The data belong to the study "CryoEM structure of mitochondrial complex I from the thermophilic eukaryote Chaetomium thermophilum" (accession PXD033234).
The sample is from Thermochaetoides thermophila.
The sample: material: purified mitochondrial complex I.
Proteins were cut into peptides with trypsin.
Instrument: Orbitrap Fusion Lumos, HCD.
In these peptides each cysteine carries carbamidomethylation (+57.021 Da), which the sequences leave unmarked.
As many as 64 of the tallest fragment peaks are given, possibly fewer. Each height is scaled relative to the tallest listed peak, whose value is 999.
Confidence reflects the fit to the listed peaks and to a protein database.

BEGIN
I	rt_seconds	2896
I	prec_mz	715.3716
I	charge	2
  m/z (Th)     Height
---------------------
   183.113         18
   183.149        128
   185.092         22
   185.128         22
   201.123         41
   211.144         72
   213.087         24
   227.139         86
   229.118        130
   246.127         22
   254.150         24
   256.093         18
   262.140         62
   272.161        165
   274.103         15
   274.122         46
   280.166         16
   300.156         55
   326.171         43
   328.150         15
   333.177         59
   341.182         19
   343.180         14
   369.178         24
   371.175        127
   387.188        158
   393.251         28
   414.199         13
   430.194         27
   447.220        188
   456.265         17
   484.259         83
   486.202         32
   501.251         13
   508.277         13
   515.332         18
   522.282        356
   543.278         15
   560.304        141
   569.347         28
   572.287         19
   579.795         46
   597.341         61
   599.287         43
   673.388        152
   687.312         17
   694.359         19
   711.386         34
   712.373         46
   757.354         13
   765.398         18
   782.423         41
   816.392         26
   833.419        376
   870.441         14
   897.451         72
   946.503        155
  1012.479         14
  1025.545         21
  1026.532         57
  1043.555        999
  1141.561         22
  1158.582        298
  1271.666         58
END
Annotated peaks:
m/z 262.140: y2+ +DK
m/z 333.177: y3+ +A
m/z 447.220: y4+ +N
m/z 560.304: y5+ +L
m/z 673.388: y6+ +L
m/z 833.419: y7+ +C
m/z 946.503: y8+ +L
m/z 1043.555: y9+ +P
m/z 522.282: y9++
m/z 1158.582: y10+ +D
m/z 579.795: y10++
m/z 1271.666: y11+ +L
m/z 272.161: b3+ +SAL
m/z 387.188: b4+ +D
m/z 757.354: b7+ +PLC
m/z 870.441: b8+ +L
m/z 430.194: y4-NH3+
m/z 543.278: y5-NH3+
m/z 816.392: y7-NH3+
m/z 1025.545: y9-H2O+
m/z 1026.532: y9-NH3+
m/z 1141.561: y10-NH3+
m/z 254.150: b3-H2O+
m/z 369.178: b4-H2O+
m/z 183.149: int(PL-CO)
m/z 185.092: int(DP-CO)
m/z 185.128: int(AL)
m/z 201.123: int(LD-CO)
m/z 211.144: int(PL)
m/z 213.087: int(DP)
m/z 229.118: int(LD)
m/z 246.127: int(LC-CO)
m/z 274.122: int(LC)
m/z 300.156: int(ALD)
m/z 326.171: int(LDP)
m/z 371.175: int(PLC)
m/z 414.199: int(LNAD)
m/z 484.259: int(PLCL)
m/z 486.202: int(DPLC)
m/z 501.251: int(CLLN)
m/z 597.341: int(PLCLL)
m/z 711.386: int(PLCLLN)
Peptide matches:
1) SALDPLCLLNADK (prob. 0.99)
Modified residues: only the fixed ones | Formula: C61H104N16O21S | Monoisotopic mass: 1428.7283 Da | Error: +0.3 ppm | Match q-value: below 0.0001 | From protein: D-lactate dehydrogenase (cytochrome) (CTHT_0073400, G0SHU4) | Precursor neutral mass: 1428.729 Da | Residues the ladder does not order: S1-A2, D12-K13